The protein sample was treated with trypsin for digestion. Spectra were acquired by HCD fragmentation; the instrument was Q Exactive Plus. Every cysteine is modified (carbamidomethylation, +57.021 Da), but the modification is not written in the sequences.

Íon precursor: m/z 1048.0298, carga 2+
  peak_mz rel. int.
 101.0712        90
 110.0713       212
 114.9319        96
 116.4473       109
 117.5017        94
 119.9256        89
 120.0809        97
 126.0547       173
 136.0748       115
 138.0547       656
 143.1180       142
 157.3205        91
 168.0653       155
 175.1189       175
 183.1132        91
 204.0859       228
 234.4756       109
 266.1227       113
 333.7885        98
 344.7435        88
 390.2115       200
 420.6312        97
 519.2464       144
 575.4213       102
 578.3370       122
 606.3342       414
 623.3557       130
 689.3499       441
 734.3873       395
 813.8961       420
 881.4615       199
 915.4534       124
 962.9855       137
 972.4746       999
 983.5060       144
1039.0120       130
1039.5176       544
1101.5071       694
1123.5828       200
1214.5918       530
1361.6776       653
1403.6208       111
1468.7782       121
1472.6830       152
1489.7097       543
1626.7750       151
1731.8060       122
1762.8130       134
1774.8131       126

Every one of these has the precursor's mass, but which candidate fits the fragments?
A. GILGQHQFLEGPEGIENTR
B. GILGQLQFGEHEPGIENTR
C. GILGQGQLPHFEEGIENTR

Pick A, GILGQHQFLEGPEGIENTR. Matching the b and y ions to the spectrum gives 17 for A, 8 for B and 7 for C.

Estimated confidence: 0.99
Labelled peaks: y1 = 175.1189, y3 = 390.2115, y4 = 519.2464, y6 = 689.3499, y8 = 915.4534, y9 = 972.4746, y10 = 1101.5071, y11 = 1214.5918, y12 = 1361.6776, y13 = 1489.7097, y14 = 1626.7750, y14(2+) = 813.8961, y17(2+) = 962.9855, b6 = 606.3342, b7 = 734.3873, b8 = 881.4615, b10 = 1123.5828, y13-17 = 1472.6830, a2 = 143.1180, a6 = 578.3370, prec-18(2+) = 1039.0120, prec-17(2+) = 1039.5176, int. QH = 266.1227, imm(Q) = 101.0712, imm(H) = 110.0713, imm(F) = 120.0809